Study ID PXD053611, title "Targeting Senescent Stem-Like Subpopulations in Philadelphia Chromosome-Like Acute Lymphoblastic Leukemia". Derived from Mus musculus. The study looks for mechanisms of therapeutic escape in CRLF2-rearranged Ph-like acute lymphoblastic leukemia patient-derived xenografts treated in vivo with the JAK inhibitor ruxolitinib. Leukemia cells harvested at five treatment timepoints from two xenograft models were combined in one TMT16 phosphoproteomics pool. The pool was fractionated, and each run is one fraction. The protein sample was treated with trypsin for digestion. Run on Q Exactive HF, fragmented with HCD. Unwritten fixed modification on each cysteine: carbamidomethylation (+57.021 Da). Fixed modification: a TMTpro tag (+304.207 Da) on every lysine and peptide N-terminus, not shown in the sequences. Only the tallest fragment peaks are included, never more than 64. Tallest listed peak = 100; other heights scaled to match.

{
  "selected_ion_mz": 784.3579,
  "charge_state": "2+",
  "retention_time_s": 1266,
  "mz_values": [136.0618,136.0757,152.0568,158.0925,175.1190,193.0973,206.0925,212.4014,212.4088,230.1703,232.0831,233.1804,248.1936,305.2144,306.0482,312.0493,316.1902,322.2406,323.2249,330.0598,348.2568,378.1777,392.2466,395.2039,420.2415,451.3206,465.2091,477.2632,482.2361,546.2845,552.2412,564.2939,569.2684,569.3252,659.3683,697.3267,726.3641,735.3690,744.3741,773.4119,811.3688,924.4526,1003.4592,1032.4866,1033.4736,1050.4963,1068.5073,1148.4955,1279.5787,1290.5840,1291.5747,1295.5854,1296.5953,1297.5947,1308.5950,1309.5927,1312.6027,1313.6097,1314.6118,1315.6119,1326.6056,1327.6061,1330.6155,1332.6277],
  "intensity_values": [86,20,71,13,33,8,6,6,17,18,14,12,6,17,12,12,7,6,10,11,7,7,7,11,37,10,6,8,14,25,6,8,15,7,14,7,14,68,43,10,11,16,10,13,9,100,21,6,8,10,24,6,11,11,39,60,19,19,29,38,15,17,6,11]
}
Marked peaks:
175.1190 y1 +R
395.2039 y3 +GY
482.2361 y4 +S
569.2684 y5 +S
697.3267 y6 +Q
811.3688 y7 +N
924.4526 y8 +L
420.2415 b1 +D
477.2632 b2 +G
158.0925 y1-NH3
378.1777 y3-NH3
465.2091 y4-NH3
552.2412 y5-NH3
1050.4963 y10-H3PO4
546.2845 b3-H3PO4
659.3683 b4-H3PO4
773.4119 b5-H3PO4
392.2466 a1
735.3690 prec-H3PO4++
136.0757 imm(Y)
305.2144 cleaved tag
Peptide call: DGS[+79.9663]LNQSSGYR [firm]
Modified residues: phosphorylation on S3 | Formula: C55[13C]7H100N17[15N]2O26P | Mass error: +0.8 ppm | Intensity explained: 37% | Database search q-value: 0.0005 | From protein: Tyrosine-protein kinase Fyn (Fyn, P39688) | Taxon: Mus musculus